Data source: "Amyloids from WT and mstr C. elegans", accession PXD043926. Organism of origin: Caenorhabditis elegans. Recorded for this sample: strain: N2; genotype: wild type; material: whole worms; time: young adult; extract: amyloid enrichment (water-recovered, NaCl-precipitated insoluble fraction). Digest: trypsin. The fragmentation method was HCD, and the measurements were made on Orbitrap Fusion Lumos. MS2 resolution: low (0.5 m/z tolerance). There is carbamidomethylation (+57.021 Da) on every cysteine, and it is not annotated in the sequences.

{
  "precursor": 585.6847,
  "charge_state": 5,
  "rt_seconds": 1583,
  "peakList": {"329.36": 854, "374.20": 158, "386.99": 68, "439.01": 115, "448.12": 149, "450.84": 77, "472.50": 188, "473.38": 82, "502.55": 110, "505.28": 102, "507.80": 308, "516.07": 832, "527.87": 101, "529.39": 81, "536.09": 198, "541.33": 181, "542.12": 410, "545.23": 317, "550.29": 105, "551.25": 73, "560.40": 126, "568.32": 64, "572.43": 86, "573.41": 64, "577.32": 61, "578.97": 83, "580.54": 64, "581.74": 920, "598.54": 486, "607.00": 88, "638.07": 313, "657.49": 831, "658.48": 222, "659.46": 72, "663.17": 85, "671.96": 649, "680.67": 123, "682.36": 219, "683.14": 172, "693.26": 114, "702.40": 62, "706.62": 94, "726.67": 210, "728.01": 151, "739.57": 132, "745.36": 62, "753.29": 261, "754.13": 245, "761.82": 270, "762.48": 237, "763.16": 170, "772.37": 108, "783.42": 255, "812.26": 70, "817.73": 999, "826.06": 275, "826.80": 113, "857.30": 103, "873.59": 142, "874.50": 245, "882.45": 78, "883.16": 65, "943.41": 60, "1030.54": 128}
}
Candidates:
  QAPGERCYHIFYQIMSGNDPSLRGK, probability 99%
PTMs: only the fixed ones | Monoisotopic mass: 2923.3858 Da | Mass error: +0.5 ppm | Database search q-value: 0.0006 | Protein: Myosin-3 (myo-3, P12844) | Taxon: Caenorhabditis elegans | Measured neutral mass: 2923.387 Da | Residues the ladder does not order: Q1-H9, G17-N18, S21-K25
Assigned peaks: 329.36 -> y6 2+; 386.99 -> y7 2+; 472.50 -> y9 2+; 516.07 -> y10 2+; 550.29 -> b9 2+; 560.40 -> y5; 607.00 -> b10 2+; 638.07 -> y12 2+; 657.49 -> y6; 658.48 -> y6 isotope; 680.67 -> b11 2+ or b17 3+; 761.82 -> b12 2+; 772.37 -> y7; 783.42 -> y14 2+; 826.06 -> b13 2+; 857.30 -> y15 2+; 873.59 -> b14-H2O 2+; 882.45 -> b14 2+; 943.41 -> y9; 1030.54 -> y10